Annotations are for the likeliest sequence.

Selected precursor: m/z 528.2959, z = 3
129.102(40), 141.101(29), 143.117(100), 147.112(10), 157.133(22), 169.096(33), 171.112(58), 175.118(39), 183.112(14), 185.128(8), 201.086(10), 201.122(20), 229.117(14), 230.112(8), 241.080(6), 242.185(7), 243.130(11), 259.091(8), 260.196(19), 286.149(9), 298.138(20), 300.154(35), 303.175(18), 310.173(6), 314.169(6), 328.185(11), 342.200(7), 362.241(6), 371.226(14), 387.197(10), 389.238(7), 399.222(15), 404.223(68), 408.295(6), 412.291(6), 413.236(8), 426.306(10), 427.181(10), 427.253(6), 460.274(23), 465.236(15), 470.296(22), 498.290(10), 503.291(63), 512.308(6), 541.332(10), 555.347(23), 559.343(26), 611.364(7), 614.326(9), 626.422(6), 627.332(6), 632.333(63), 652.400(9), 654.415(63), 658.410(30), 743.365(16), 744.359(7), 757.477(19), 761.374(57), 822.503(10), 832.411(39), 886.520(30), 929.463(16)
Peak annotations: {"int PA-CO": 141.101, "a2": 157.133, "int PA": 169.096, "y1": 175.118, "int VT-H2O": 183.112, "b2": 185.128, "int AE": 201.086, "int VT": 201.122, "int EV": 229.117, "int TQ": 230.112, "int EE-H2O": 241.080, "int LK": 242.185, "int IE": 243.130, "int EE": 259.091, "y2-NH3": 286.149, "int PAE": 298.138, "y2": 303.175, "int IEV": 342.200, "int KIE": 371.226, "y3-NH3": 387.197, "y3": 404.223, "b4-H2O": 408.295, "b4": 426.306, "int PAEE": 427.181, "y8++": 465.236, "int KIEV": 470.296, "y4": 503.291, "b5": 555.347, "y5-H2O": 614.326, "a6": 626.422, "y5": 632.333, "b6": 654.415, "y6-H2O": 743.365, "y6": 761.374, "b8": 822.503, "y7": 832.411, "y8": 929.463}
First choice: ALKIEVPAEEVTQR (prob. 99%)
Mods: none
Elemental formula: C69H119N19O23
Calculated mass: 1581.8726 Da
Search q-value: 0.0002
Neutral mass: 1581.866 Da
Stretches of unproven order: A1-L2, K3-I4
Looks chimeric with: AVEVVVAELK/2 at m/z 528.82, with y1 147.112, b2 171.112, y2 260.196, b3 300.154, y3 389.238, b4 399.222, y4 460.274, b5 498.290, y5 559.343, y6 658.410, y7 757.477, y8 886.520

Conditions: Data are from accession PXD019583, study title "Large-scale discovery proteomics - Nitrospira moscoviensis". The sample analysed here came from Nitrospira moscoviensis. Experimental condition: run type: fraction series; strain: M-1; genome: NZ_CP011801.1; material: cells; medium: NOB mineral salts medium with nitrite; setting: membrane bioreactor, steady state; extract: soluble protein fraction, high pH reversed-phase fractionated; fraction: high pH fraction 3. The proteins underwent trypsin digestion. The mass spectrometer used for acquisition was Q Exactive.